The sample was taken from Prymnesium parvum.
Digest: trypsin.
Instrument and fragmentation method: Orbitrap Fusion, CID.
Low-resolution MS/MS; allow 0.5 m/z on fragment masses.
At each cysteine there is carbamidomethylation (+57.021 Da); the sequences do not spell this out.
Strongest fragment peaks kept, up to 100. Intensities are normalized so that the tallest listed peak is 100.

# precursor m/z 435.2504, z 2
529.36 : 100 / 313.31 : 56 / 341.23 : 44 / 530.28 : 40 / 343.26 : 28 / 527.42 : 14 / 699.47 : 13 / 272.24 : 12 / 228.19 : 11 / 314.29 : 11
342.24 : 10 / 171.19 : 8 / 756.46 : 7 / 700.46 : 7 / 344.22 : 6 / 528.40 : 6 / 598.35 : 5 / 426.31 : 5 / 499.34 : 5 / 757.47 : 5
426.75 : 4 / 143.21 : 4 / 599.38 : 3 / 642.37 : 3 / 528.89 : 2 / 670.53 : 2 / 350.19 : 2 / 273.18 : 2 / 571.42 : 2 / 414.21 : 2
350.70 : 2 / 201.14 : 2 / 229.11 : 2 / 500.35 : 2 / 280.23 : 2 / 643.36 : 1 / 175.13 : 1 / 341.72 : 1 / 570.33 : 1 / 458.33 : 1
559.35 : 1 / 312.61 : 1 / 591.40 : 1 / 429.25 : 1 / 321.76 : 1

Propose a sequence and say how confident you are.
LGGIWAPR
Confidence in the match: 0.99

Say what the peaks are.
175.13 [y1 +R], 272.24 [y2 +P], 343.26 [y3 +A], 529.36 [y4 +W], 642.37 [y5 +I], 699.47 [y6 +G], 350.19 [y6 2+], 756.46 [y7 +G], 171.19 [b2 +LG], 228.19 [b3 +G], 341.23 [b4 +I], 527.42 [b5 +W], 598.35 [b6 +A], 143.21 [a2], 313.31 [a4], 499.34 [a5], 426.31 [precursor-H2O 2+], 528.40 [b5 isotope], 530.28 [y4 isotope], 643.36 [y5 isotope], 700.46 [y6 isotope], 757.47 [y7 isotope]

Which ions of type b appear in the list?
b2, b3, b4, b5 and b6.

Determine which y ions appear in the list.
y1, y2, y3, y4, y5, y6 and y7.

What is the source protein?
40S ribosomal protein S4 (AB1Y20_009861, A0AB34K5G3), residues 23 to 30.

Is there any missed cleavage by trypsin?
Zero.